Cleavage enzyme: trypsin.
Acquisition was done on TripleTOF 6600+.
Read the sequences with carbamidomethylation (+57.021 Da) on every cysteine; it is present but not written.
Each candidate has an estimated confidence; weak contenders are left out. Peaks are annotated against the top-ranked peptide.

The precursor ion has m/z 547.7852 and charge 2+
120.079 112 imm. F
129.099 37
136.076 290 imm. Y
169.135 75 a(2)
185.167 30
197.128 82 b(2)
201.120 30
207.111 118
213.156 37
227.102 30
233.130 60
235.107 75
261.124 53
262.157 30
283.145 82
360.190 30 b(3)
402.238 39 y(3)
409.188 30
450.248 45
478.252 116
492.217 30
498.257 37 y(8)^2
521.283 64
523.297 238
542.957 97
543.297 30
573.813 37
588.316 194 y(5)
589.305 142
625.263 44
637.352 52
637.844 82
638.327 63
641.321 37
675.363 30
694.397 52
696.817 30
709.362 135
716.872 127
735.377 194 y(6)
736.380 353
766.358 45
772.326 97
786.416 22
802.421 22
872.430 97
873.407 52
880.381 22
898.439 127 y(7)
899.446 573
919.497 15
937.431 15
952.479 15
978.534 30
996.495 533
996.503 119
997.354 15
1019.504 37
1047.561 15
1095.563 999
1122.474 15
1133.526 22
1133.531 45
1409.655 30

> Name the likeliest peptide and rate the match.
#1 VPYFGEINR, almost certain

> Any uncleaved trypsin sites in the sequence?
None.

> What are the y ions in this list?
y3, y5, y6, y7 and y8.

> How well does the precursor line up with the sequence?
With a calculated m/z of 547.7851, the error comes to +0.2 ppm.

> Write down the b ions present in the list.
b2 and b3.